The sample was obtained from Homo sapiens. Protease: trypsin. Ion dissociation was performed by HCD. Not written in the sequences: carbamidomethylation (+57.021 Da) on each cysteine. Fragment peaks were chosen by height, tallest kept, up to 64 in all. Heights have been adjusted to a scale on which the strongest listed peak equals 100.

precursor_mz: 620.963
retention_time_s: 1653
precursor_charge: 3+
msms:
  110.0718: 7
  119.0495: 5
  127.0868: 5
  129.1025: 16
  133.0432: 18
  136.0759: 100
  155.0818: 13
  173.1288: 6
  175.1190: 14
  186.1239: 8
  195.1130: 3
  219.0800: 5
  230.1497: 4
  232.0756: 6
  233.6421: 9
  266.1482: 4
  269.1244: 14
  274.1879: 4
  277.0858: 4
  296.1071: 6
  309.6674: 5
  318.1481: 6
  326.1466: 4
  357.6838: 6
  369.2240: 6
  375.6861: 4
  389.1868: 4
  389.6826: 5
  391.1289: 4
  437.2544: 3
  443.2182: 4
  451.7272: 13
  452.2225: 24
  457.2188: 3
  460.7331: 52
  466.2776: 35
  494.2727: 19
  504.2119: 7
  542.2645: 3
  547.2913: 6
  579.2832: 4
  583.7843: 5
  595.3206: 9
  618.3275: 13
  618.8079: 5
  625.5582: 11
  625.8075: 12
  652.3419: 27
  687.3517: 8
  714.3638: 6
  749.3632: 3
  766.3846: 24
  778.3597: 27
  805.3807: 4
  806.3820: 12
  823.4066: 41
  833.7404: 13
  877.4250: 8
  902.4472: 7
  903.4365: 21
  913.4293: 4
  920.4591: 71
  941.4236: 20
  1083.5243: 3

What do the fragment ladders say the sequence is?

The neutral mass is 1859.867 Da for the 3+ precursor at m/z 620.963.

The y ions, taken from the C-terminus, build up from water plus a proton (19.018):
y1 175.1190: +156.1012 = R
y2 274.1879: +99.0689 = V
y3 437.2544: +163.0665 = Y
y4 494.2727: +57.0183 = G
y5 595.3206: +101.0479 = T
y6 652.3419: +57.0213 = G
y7 766.3846: +114.0427 = N
y8 823.4066: +57.0220 = G
y9 920.4591: +97.0525 = P
y10 1083.5243: +163.0652 = Y
Delta (MH+ - last y): 777.35 = a gap of unknown composition

b ladder, read from the N-terminal end, beginning with a proton (1.007):
b2 230.1497: +229.1424 = perhaps K + T (order unknown)
b? 547.2913: +317.1416 = a gap of unknown composition
b? 618.3275: +71.0362 = A
b? 778.3597: +160.0322 = C(+57.02)
b? 941.4236: +163.0639 = Y

These steps get as far as [229.1424][317.1416]ACYPGNGTGYVR, leaving the gaps open.

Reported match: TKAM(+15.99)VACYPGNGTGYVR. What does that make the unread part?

TK weighs 229.143, for the gap of 229.1424.
AM(+15.99)V weighs 317.141, for the gap of 317.1416.
Whole peptide: calculated 1859.866 Da, measured 1859.867.

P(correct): 98%
Labelled peaks: [(175.1190, "y1"), (274.1879, "y2"), (437.2544, "y3"), (494.2727, "y4"), (595.3206, "y5"), (652.3419, "y6"), (766.3846, "y7"), (823.4066, "y8"), (920.4591, "y9"), (460.7331, "y9++"), (1083.5243, "y10"), (542.2645, "y10++"), (230.1497, "b2"), (547.2913, "b5"), (618.3275, "b6"), (309.6674, "b6++"), (778.3597, "b7"), (389.6826, "b7++"), (941.4236, "b8"), (749.3632, "y7-NH3"), (806.3820, "y8-NH3"), (902.4472, "y9-H2O"), (903.4365, "y9-NH3"), (451.7272, "y9-H2O++"), (452.2225, "y9-NH3++"), (714.3638, "b7-CH4SO"), (877.4250, "b8-CH4SO"), (913.4293, "a8"), (127.0868, "internal-PG-CO"), (155.0818, "internal-PG"), (219.0800, "internal-AM(+15.99)"), (232.0756, "internal-AC"), (269.1244, "internal-PGN"), (318.1481, "internal-AM(+15.99)V"), (326.1466, "internal-PGNG"), (389.1868, "internal-AM(+15.99)VA"), (133.0432, "imm. C(cam)"), (136.0759, "imm. Y")]